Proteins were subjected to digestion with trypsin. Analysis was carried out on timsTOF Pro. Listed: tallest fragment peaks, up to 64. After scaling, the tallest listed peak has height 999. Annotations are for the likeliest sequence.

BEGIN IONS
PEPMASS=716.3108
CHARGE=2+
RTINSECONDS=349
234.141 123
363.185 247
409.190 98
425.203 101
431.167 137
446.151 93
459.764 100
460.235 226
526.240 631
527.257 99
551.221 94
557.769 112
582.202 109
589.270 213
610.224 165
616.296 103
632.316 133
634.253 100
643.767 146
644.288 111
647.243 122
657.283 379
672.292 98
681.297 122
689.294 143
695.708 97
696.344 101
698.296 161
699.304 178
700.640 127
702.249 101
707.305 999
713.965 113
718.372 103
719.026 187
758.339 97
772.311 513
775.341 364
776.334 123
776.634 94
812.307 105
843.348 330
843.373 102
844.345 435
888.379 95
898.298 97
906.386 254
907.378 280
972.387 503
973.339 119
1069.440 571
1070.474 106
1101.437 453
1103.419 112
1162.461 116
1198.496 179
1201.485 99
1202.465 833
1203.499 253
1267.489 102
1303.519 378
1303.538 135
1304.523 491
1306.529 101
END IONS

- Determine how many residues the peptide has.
  Number of residues: 12.

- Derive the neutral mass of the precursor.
  Neutral mass = 2 × (m/z − 1.00728) = 1430.607 Da.

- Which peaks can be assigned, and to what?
  * 234.141 = y2 +SK
* 363.185 = y3 +E
* 526.240 = y4 +Y
* 657.283 = y5 +M
* 772.311 = y6 +D
* 843.348 = y7 +A
* 972.387 = y8 +E
* 1101.437 = y9 +E
* 551.221 = y9^2
* 1202.465 = y10 +T
* 1303.538 = y11 +T
* 460.235 = b4
* 589.270 = b5 +E
* 775.341 = b7 +AD
* 906.386 = b8 +M
* 1069.440 = b9 +Y
* 1198.496 = b10 +E
* 643.767 = y11-NH3^2
* 888.379 = b8-H2O
* 1267.489 = b11-H2O
* 634.253 = b11-H2O^2
* 707.305 = precursor-H2O^2

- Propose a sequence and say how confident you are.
  #1 KTTEEADMYESK: 99%

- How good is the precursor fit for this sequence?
  With a calculated m/z of 716.3190, the error comes to -11.5 ppm.

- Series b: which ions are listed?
  b4, b5, b7, b8, b9 and b10.

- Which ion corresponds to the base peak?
  That peak, m/z 707.305, is precursor-H2O^2: the whole peptide after loss of water.

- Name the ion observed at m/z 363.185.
  m/z 363.185: y3, the last 3 residues (ESK), charge 1+.